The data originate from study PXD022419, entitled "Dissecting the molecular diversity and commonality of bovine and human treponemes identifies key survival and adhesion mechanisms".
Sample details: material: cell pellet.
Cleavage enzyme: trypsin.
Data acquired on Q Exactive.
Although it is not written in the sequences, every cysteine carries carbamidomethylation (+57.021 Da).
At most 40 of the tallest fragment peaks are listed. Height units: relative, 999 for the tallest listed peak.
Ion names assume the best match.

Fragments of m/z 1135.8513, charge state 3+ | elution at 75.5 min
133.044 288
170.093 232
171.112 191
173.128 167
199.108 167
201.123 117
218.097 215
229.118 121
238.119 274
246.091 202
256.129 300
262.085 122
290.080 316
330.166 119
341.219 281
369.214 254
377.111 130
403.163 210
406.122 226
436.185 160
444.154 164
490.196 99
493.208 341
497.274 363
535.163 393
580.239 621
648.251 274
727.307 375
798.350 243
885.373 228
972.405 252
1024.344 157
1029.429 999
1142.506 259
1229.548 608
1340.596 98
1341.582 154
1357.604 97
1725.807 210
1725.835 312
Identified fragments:
ion	m/z
immonium C(cam)	133.044
int. GL	171.112
int. TV-CO	173.128
int. PT	199.108
int. TV	201.123
a2	218.097
int. DL	229.118
int. PTG-H2O	238.119
b2	246.091
int. PTG	256.129
int. CT	262.085
int. CE	290.080
int. TDL	330.166
int. LPTG	369.214
int. CTD	377.111
int. CEI	403.163
b3	406.122
y3	436.185
int. ICTD	490.196
y4	493.208
int. PTGLQ	497.274
b4	535.163
y5	580.239
b5	648.251
y6	727.307
y7	798.350
y8	885.373
y9	972.405
b8	1024.344
y10	1029.429
y11	1142.506
y12	1229.548
y13	1357.604
y17	1725.807
First choice: NMCEICTDLTTVELPTGLQSIGSSAFSGCEK
Certainty: secure
Not ruled out: none close
Elemental formula: C140H229N37O53S4; Calculated monoisotopic mass: 3404.5244 Da; Precursor mass error: +2.2 ppm; Share of listed intensity explained: 88%; Cleavages seen: 17 of 30; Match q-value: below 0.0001; Observed mass: 3404.532 Da; Order not shown by the fragments: N1-M2, C6-D8, L9-L14, P15-L18, C29-K31